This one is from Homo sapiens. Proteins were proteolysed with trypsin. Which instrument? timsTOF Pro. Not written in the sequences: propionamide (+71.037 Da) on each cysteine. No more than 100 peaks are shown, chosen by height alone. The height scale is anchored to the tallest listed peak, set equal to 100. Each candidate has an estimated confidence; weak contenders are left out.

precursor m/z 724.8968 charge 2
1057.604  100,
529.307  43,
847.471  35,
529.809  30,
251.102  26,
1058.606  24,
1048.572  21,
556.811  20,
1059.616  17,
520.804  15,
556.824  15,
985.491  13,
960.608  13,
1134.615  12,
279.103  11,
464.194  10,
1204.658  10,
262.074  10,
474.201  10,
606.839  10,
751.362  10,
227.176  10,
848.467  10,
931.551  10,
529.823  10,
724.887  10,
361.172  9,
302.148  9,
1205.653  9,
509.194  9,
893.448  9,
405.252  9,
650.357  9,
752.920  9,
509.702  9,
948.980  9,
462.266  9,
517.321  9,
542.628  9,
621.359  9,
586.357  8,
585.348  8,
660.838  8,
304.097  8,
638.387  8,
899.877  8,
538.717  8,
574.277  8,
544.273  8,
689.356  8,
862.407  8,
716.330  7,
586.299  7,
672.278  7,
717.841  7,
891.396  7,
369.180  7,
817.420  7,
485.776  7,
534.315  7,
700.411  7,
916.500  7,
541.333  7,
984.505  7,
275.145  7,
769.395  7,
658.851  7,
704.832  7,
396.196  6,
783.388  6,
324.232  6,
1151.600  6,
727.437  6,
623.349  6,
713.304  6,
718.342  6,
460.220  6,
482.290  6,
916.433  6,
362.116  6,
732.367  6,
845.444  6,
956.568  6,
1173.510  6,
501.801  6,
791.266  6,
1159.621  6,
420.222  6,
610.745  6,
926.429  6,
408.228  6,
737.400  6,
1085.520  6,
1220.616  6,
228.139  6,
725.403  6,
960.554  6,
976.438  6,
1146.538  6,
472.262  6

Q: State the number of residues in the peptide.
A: Peptide length = 12 residues.

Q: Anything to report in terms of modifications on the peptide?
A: No reportable modification.

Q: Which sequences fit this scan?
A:
* DYIPLNSILSWK, probability 0.99

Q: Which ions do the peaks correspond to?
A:
420.22	y3
847.47	y7
960.55	y8
1057.60	y9
529.31	y9^2+
279.10	b2
472.26	y8-17^2+
520.80	y9-17^2+
251.10	a2
638.39	internal-PLNSIL
529.81	y9^2+ isotope
848.47	y7 isotope
1058.61	y9 isotope
1059.62	y9 2nd isotope

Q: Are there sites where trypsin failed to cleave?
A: Missed sites: 0.